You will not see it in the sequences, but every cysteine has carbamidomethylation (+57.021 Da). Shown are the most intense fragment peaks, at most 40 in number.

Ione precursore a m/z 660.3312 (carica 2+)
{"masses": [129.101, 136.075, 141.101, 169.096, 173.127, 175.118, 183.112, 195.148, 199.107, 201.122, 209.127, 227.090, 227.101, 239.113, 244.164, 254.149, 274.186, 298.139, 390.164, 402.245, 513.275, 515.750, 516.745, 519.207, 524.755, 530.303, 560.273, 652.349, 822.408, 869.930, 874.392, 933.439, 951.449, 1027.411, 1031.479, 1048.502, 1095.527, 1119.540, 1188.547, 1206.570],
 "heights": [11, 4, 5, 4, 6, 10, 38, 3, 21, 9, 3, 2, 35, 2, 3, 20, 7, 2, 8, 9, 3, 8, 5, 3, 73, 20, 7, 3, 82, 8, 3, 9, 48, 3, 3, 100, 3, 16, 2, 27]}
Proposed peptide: ISAPEYEQQVR (prob. 0.99)
PTMs: none | Chemical formula: C57H90N16O20 | Calculated mass: 1318.6517 Da | Precursor mass error: -2.9 ppm | Explained intensity: 92% | Bonds covered: 9 of 10 | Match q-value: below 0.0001 | Neutral mass: 1318.648 Da
Interpreted peaks: {"imm Y": 136.08, "AP-CO internal": 141.10, "AP internal": 169.10, "a2": 173.13, "y1": 175.12, "b2-H2O": 183.11, "PE-CO internal": 199.11, "b2": 201.12, "PE internal": 227.10, "a3": 244.16, "b3-H2O": 254.15, "y2": 274.19, "APE internal": 298.14, "PEY internal": 390.16, "y3": 402.25, "y4-NH3": 513.28, "y8-H2O(2+)": 515.75, "PEYE internal": 519.21, "y8(2+)": 524.76, "y4": 530.30, "y9(2+)": 560.27, "y6": 822.41, "y7-H2O": 933.44, "y7": 951.45, "y8-NH3": 1031.48, "y8": 1048.50, "y9": 1119.54, "y10": 1206.57}

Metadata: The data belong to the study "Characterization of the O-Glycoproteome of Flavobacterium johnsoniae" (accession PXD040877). The sample was taken from Flavobacterium johnsoniae UW101. The protein sample was treated with trypsin for digestion. Spectra from Orbitrap Fusion Lumos.